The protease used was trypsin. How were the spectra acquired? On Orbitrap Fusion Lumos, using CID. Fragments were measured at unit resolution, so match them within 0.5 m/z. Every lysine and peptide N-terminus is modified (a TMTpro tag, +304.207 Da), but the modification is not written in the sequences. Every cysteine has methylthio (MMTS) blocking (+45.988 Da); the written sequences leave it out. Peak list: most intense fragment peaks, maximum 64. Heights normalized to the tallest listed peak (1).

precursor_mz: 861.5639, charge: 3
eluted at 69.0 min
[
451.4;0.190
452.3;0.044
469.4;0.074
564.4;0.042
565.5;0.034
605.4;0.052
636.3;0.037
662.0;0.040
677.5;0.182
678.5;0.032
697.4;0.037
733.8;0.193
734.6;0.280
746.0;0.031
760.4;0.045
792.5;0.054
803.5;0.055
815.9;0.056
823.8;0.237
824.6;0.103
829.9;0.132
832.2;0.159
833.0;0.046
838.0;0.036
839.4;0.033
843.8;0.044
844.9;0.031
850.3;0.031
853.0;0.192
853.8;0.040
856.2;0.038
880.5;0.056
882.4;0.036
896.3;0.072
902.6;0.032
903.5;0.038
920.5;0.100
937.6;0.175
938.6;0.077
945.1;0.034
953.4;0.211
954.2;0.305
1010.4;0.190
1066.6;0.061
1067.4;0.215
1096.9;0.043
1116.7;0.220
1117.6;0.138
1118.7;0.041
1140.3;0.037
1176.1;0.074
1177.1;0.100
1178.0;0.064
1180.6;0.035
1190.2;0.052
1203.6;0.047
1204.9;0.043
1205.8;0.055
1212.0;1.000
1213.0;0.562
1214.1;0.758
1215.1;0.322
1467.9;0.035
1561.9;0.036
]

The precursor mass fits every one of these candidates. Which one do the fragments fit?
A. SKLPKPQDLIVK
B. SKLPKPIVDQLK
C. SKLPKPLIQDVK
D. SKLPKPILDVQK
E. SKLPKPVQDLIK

E; SKLPKPVQDLIK.

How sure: very high
Peak labels: 451.4 [y1], 452.3 [y1 13C], 469.4 [b3 2+], 564.4 [y2], 677.5 [y3], 678.5 [y3 13C], 733.8 [b5 2+], 792.5 [y4], 823.8 [y9 2+], 832.2 [b7 2+], 896.3 [b8 2+], 902.6 [y5-H2O], 920.5 [y5], 937.6 [b3], 938.6 [b3 13C], 953.4 [b9 2+], 1010.4 [b10 2+], 1066.6 [b11 2+], 1116.7 [y7], 1117.6 [y7 13C]